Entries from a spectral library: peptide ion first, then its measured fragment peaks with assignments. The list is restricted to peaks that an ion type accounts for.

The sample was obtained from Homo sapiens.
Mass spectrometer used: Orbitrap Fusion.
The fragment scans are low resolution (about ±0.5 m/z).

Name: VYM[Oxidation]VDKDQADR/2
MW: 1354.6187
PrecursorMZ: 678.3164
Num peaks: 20
136.01 79 immonium Y
175.11 64 y1
235.10 97 a2
263.04 42 b2
410.17 31 b3
424.18 16 y7 2+
489.20 51 y4
490.14 14 y4 M+1
509.11 9 b4
547.32 38 y9 2+
604.25 43 y5
629.11 43 y10 2+
669.47 10 p-H2O 2+
732.29 68 y6
733.30 16 y6 M+1
847.35 100 y7
848.30 40 y7 M+1
946.39 82 y8
947.37 28 y8 M+1
1093.46 16 y9
Posterior probability: 0.99